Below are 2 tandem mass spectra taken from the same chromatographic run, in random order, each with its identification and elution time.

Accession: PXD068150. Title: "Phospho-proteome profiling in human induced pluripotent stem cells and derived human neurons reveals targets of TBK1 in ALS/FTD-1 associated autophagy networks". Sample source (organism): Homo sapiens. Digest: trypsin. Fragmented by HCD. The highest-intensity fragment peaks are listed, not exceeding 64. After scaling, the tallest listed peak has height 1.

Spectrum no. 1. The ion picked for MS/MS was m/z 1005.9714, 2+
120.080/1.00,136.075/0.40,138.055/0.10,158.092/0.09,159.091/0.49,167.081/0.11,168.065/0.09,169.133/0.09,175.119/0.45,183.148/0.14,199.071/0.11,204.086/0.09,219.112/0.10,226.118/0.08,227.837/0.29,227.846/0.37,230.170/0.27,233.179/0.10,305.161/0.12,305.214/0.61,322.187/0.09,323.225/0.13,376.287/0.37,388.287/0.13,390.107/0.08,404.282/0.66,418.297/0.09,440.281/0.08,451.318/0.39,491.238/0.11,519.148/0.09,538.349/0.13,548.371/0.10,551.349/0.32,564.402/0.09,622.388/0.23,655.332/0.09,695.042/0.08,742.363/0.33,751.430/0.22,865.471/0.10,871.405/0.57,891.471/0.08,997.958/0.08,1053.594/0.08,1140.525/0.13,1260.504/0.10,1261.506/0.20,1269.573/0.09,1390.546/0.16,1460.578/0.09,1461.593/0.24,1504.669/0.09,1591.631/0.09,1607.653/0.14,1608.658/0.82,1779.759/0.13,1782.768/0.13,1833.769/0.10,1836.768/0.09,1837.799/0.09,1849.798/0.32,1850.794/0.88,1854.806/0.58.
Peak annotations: 120.080 = immonium F, 158.092 = y1-NH3, 159.091 = immonium W, 175.119 = y1, 305.161 = y2-NH3, 305.214 = intact tag, 322.187 = y2, 376.287 = a1, 390.107 = internal-C[+57.0215]ND, 404.282 = b1, 491.238 = y3-NH3, 519.148 = internal-EC[+57.0215]ND, 551.349 = b2, 622.388 = b3, 655.332 = y4, 742.363 = y5, 751.430 = b4, 871.405 = y6, 1140.525 = b7, 1260.504 = y9, 1269.573 = b8, 1460.578 = y11, 1607.653 = y12
Rank 1: [+304.2071]-VFAEC[+57.0215]NDESFWFR
Match confidence: secure, 99%
RT: 190.7 min

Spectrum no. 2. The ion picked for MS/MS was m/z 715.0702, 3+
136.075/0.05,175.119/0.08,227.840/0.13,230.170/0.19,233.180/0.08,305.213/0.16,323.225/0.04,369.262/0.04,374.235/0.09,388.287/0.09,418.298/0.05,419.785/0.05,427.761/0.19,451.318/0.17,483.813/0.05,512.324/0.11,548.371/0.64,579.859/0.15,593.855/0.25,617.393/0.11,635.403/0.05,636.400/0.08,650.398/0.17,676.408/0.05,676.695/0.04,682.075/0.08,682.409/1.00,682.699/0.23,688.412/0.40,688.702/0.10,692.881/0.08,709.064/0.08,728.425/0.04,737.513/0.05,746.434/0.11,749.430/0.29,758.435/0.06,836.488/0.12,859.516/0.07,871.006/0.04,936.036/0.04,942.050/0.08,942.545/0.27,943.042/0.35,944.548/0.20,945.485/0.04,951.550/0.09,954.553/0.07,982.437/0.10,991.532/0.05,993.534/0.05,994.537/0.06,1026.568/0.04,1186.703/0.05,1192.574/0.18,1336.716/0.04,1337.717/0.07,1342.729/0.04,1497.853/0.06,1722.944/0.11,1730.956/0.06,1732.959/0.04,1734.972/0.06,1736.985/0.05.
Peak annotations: 136.075 = immonium Y, 305.213 = intact tag, 369.262 = b1 2+, 419.785 = b2 2+, 451.318 = y1, 483.813 = b3 2+, 512.324 = b4 2+, 548.371 = y2, 593.855 = b5 2+, 617.393 = y3-H3PO4, 650.398 = b6 2+, 682.409 = p-H3PO4 3+, 709.064 = p-H2O 3+, 737.513 = b1, 746.434 = y4-H3PO4, 749.430 = b8-H3PO4 2+, 859.516 = y5-H3PO4, 1186.703 = b5, 1497.853 = b8-H3PO4
Rank 1: [+304.2071]-K[+304.2071]TQGYLES[+79.9663]PK[+304.2071]
Match confidence: secure, 99%
RT: 122.4 min